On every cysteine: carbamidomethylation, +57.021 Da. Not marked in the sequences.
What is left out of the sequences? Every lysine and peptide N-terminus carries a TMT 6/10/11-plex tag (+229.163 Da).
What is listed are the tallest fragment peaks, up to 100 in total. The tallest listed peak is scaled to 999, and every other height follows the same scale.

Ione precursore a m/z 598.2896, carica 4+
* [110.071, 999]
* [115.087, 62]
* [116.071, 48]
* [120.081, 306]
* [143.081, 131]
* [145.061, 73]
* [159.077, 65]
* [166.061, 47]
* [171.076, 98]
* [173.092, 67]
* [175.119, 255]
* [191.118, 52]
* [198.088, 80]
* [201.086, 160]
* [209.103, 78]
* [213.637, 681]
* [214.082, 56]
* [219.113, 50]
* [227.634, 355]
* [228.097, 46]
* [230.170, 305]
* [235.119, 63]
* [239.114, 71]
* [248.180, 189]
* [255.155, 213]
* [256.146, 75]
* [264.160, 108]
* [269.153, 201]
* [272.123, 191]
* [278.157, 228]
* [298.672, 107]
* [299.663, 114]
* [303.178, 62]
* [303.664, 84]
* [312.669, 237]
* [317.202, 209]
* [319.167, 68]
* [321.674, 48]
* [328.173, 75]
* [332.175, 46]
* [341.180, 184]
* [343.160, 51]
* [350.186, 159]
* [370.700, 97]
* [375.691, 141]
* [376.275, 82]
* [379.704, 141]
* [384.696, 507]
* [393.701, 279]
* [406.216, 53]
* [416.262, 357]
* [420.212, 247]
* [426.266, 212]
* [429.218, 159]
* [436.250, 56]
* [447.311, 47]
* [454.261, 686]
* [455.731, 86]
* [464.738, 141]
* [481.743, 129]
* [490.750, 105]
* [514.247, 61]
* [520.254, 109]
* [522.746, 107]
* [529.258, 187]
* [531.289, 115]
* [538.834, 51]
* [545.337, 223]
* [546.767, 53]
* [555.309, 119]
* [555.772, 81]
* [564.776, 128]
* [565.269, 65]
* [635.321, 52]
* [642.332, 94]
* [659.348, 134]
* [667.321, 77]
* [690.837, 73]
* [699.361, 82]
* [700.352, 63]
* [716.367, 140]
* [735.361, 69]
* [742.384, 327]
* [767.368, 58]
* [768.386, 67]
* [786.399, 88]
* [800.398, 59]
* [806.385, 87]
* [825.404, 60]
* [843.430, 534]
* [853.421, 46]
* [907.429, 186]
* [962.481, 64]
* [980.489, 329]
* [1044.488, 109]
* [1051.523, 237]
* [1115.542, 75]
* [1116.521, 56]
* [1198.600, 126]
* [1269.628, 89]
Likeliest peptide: SHTSGSAAEAFAHTM[Oxidation]QDLQR, probability 99%
PTMs: oxidation on M15; Chemical formula: C96[13C]4H157N30[15N]O35S; Backbone bonds with an ion: 18 of 19; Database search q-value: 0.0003; From protein: Retinol-binding protein 3 (RBP3, P10745); Species: Homo sapiens; Termini: one end was not made by the enzyme; Order not fixed by the main ion series: F11-A12
Ions assigned: 175.119 y1, 303.178 y2, 416.262 y3, 531.289 y4, 659.348 y5, 806.385 y6, 907.429 y7, 1044.488 y8, 522.746 y8^2, 667.321 y11^2, 317.202 b1, 454.261 b2, 227.634 b2^2, 555.309 b3, 278.157 b3^2, 321.674 b4^2, 699.361 b5, 350.186 b5^2, 786.399 b6, 393.701 b6^2, 429.218 b7^2, 464.738 b8^2, 529.258 b9^2, 564.776 b10^2, 742.384 y6-CH4SO, 843.430 y7-CH4SO, 980.489 y8-CH4SO, 490.750 y8-CH4SO^2, 1051.523 y9-CH4SO, 1198.600 y10-CH4SO, 1269.628 y11-CH4SO, 635.321 y11-CH4SO^2, 436.250 b2-H2O, 269.153 b3-H2O^2, 312.669 b4-H2O^2, 341.180 b5-H2O^2, 768.386 b6-H2O, 384.696 b6-H2O^2, 420.212 b7-H2O^2, 455.731 b8-H2O^2, 520.254 b9-H2O^2, 555.772 b10-H2O^2, 426.266 a2, 115.087 internal AA-CO, 143.081 internal AA, 145.061 internal SG, 159.077 internal SA, 173.092 internal AE-CO, 191.118 internal AF-CO, 201.086 internal AE, 209.103 internal AH, 219.113 internal AF, 239.114 internal HT, 272.123 internal AAE, 343.160 internal AAEA, 110.071 immonium H, 120.081 immonium F, 230.170 whole tag

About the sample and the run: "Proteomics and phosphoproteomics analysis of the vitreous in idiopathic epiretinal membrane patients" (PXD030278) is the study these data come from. The sample was prepared from Homo sapiens. The sample: material: vitreous humor. Peptides were generated by digestion with trypsin. Run on Orbitrap Exploris 480, fragmented with HCD.